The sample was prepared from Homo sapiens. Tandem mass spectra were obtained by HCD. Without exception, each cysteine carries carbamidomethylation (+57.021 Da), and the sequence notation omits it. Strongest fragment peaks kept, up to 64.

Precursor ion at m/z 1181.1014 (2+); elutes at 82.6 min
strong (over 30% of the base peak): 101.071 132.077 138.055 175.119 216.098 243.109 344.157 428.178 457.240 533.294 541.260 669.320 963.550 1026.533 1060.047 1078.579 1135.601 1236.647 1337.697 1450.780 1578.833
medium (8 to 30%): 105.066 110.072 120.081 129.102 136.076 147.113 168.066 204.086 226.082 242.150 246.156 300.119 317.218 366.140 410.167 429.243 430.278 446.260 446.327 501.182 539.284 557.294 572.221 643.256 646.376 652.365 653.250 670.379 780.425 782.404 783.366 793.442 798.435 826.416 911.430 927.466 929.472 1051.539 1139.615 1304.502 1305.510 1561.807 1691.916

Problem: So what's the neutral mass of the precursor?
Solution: 2360.188 Da, from (m/z − 1.00728) × 2.

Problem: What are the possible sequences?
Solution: NQPDSQLQLTTGN(deam)GLFLSEGLK [0.99]

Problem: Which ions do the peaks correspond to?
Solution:
  101.071 imm Q
  120.081 imm F
  129.102 y1-18
  147.113 y1
  216.098 internal-SQ
  226.082 b2-17
  242.150 internal-QL
  243.109 b2
  300.119 internal-PDS
  317.218 y3
  428.178 internal-QPDS
  446.260 y4
  457.240 internal-SQLQ
  533.294 y5
  541.260 internal-PDSQL
  646.376 y6
  653.250 b6-17
  669.320 internal-PDSQLQ
  783.366 b7
  793.442 y7
  911.430 b8
  963.550 y9
  1051.539 y20-17^2
  1060.047 y20^2
  1078.579 y10
  1135.601 y11
  1236.647 y12
  1337.697 y13
  1450.780 y14
  1561.807 y15-17
  1578.833 y15
  1691.916 y16

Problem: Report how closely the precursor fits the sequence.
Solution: Theoretical m/z = 1181.1003, thus error = +1.0 ppm.

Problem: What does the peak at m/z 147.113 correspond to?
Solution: m/z 147.113 is labelled y1, which refers to the last residue (K), charge 1+.